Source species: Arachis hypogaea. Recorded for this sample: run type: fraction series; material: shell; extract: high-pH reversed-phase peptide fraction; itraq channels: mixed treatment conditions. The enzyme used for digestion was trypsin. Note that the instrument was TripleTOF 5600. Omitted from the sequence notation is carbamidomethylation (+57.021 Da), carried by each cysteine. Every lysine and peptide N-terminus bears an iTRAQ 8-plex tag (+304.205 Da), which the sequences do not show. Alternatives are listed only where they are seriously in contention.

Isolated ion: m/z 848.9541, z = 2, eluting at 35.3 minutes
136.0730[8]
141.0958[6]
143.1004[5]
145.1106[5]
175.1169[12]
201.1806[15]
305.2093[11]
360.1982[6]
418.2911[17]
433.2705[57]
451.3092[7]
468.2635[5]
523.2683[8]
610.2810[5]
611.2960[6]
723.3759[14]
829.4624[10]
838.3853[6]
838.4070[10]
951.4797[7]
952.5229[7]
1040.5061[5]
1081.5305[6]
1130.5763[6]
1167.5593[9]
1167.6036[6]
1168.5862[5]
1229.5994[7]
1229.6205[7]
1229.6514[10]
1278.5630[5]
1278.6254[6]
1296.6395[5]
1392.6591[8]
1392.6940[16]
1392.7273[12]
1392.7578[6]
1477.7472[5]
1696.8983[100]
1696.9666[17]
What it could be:
#1 YSNAYMLVYIR, weak
Observed mass: 1695.894 Da
Annotation: y1 +R = 175.1169 | y10 = 1229.6205 | b4-NH3 = 723.3759 | b9-NH3 = 1392.6940 | parent = 1696.8983 | imm(Y) = 136.0730